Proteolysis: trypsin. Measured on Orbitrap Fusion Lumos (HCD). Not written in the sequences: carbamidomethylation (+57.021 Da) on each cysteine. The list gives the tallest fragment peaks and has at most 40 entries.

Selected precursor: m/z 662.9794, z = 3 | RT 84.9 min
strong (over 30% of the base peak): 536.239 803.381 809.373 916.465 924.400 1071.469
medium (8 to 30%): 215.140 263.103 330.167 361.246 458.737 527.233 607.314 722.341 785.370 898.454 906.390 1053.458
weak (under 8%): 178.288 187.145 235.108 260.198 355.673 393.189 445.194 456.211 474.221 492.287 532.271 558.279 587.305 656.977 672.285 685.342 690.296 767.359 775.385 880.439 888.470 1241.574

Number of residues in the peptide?
18 residues in total.

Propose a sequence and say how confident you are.
ITDIDTSGIFDSDDMTIK
Chance of being right: 99%
Close rivals: -

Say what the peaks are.
a2 (187.145), b2 (215.140), int(FD-CO) (235.108), y2 (260.198), int(FD) (263.103), b3 (330.167), y3 (361.246), int(TDID) (445.194), y4 (492.287), y9-H2O(2+) (527.233), y9(2+) (536.239), b5 (558.279), y5 (607.314), prec-H2O(3+) (656.977), y6 (722.341), a8 (775.385), b8-H2O (785.370), b8 (803.381), y7 (809.373), a9 (888.470), b9-H2O (898.454), y8-H2O (906.390), b9 (916.465), y8 (924.400), y9-H2O (1053.458), y9 (1071.469), y11 (1241.574)